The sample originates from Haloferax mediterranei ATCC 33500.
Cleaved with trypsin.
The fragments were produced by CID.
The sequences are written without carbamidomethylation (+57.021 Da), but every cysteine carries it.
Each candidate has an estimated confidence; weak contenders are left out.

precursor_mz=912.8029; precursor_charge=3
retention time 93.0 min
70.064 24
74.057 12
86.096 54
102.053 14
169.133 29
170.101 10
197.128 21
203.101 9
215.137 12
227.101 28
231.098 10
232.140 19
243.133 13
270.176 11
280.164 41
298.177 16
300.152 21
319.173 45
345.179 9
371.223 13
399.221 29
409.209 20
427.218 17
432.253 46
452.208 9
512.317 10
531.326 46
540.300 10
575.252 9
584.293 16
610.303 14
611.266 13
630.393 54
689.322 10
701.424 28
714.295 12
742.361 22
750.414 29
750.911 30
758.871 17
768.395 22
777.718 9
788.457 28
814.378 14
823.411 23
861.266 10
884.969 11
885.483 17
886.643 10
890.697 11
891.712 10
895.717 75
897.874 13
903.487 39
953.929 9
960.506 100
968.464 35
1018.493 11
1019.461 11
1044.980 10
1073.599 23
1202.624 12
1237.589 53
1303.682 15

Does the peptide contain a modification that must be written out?
No, nothing to report.

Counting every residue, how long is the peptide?
27 amino acid residues.

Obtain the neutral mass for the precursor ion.
Evaluating 3 × (m/z − 1.00728) gives 2735.387 Da.

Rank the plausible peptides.
- IEGVLDDPEPTAPVTELGDSAVVLSGR - 0.99

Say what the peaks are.
70.064 -> imm P; 86.096 -> imm L/I; 102.053 -> imm E; 169.133 -> internal-PV-CO; 197.128 -> internal-PV; 203.101 -> internal-TE-CO; 215.137 -> a2; 227.101 -> internal-PE; 231.098 -> internal-TE; 232.140 -> y2; 243.133 -> b2; 280.164 -> internal-PVT-H2O; 298.177 -> internal-PVT; 300.152 -> b3; 319.173 -> y3; 399.221 -> b4; 427.218 -> internal-PVTE; 432.253 -> y4; 512.317 -> b5; 531.326 -> y5; 540.300 -> internal-PVTEL; 630.393 -> y6; 701.424 -> y7; 742.361 -> b7; 750.414 -> y15++; 750.911 -> y15++ isotope; 788.457 -> y8; 884.969 -> y18++; 885.483 -> y9-H2O; 903.487 -> y9; 960.506 -> y10; 968.464 -> b9; 1073.599 -> y11; 1202.624 -> y12; 1237.589 -> b12; 1303.682 -> y13

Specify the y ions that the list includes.
y2, y3, y4, y5, y6, y7, y8, y9, y10, y11, y12, y13, y15 and y18.

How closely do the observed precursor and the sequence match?
The calculated m/z equals 912.8028; accordingly, the error equals +0.1 ppm.